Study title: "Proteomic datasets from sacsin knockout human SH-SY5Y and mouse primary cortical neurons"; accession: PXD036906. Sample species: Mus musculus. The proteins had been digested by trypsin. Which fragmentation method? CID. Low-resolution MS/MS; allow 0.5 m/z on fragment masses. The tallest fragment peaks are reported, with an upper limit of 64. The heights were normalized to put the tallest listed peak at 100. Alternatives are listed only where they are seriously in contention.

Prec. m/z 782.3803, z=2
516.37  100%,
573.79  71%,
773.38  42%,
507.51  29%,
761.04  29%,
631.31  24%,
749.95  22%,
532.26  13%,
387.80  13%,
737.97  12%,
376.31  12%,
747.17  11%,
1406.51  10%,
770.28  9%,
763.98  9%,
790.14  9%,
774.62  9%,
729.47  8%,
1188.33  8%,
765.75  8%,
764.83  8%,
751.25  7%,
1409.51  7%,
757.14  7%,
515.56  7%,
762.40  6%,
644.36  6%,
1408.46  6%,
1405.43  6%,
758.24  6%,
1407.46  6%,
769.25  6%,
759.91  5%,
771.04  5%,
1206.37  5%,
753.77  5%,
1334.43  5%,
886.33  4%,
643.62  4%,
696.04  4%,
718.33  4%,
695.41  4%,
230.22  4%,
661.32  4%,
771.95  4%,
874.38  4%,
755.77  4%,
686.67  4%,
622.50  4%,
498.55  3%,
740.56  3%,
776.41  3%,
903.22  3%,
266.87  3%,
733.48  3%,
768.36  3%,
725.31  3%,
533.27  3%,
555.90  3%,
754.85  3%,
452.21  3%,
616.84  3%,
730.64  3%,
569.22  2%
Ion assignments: y1 (376.31); y6++ (516.37); y2 (532.26); y2 isotope (533.27); y7++ (573.79); y8++ (631.31); y3-NH3 (644.36); y3 (661.32); p-H2O++ (773.38); b6 (790.14); b7 (903.22); b9 (1188.33)
Top hit: (ac)-MEDDQELERK(tmt)
Match confidence: 99%
Alternatives: none
Formula: C61[13C]4H107N16[15N]O25S
Explained intensity: 46%